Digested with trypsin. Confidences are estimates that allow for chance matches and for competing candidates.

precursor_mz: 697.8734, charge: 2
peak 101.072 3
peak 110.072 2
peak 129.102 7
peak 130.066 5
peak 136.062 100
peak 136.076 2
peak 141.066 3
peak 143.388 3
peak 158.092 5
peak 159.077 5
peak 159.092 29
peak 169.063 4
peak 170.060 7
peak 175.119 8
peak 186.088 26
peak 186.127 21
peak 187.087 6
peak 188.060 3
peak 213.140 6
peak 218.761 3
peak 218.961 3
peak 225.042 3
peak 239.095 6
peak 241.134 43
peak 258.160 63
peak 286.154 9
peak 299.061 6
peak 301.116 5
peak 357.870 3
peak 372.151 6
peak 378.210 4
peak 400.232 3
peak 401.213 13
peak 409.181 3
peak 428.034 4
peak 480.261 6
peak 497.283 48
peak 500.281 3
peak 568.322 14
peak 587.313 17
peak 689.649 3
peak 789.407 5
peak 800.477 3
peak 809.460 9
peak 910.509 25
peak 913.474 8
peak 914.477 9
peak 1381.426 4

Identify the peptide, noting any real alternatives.
1) NADALTLQAPPQR | 0.99

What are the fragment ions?
175.119 (y1) | 400.232 (y3) | 497.283 (y4) | 568.322 (y5) | 809.460 (y7) | 910.509 (y8) | 186.088 (b2) | 301.116 (b3) | 372.151 (b4) | 286.154 (y2-NH3) | 480.261 (y4-NH3) | 169.063 (b2-NH3) | 158.092 (a2) | 101.072 (Imm-Q)

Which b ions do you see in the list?
b2, b3 and b4.

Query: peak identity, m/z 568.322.
Peak m/z 568.322 -> y5: the last 5 residues (APPQR), charge 1+.

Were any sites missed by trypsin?
None.

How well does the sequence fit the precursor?
Taking 697.8730 as the calculated m/z, the error equals +0.6 ppm.